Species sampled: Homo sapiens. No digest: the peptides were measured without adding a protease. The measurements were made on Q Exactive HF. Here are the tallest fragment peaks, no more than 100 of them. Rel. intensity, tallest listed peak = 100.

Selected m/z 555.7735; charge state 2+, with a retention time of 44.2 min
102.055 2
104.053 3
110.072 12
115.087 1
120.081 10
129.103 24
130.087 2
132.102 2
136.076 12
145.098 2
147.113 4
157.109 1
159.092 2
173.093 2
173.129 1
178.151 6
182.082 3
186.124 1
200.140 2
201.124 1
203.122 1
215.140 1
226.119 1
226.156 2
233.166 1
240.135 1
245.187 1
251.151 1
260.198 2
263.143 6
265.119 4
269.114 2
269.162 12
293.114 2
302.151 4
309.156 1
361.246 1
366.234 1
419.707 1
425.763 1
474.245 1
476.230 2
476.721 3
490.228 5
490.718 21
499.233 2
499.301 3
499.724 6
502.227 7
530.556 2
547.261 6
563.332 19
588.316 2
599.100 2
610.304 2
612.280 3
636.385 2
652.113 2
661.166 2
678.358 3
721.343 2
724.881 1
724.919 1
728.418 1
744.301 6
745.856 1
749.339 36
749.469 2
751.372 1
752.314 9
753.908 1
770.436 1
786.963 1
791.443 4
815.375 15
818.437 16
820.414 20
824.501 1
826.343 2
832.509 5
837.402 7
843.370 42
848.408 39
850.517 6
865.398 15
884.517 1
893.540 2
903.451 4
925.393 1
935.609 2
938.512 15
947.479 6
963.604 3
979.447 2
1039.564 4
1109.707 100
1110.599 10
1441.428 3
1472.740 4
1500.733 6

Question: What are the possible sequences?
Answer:
1. YEYRHVML 98%

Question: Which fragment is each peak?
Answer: [(848.41, "b6"), (749.34, "b5"), (820.41, "a6"), (818.44, "y6"), (136.08, "Y immonium"), (110.07, "H immonium"), (947.48, "y7"), (547.26, "precursor-NH3^2"), (263.14, "y2"), (490.23, "b7^2"), (265.12, "a2"), (612.28, "b4"), (104.05, "M immonium"), (293.11, "b2"), (102.06, "E immonium"), (721.34, "a5"), (979.45, "b7"), (132.10, "y1"), (474.25, "y7^2")]

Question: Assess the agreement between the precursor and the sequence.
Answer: With a calculated m/z of 555.7737, the error comes to -0.3 ppm.

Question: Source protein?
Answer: Cyclin-dependent kinases regulatory subunit 2 (CKS2, P33552), residues 17 to 24.

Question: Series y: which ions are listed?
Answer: y1, y2, y6 and y7.

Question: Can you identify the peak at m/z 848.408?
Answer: m/z 848.408 is due to b6, that is, the first 6 residues (YEYRHV), charge 1+.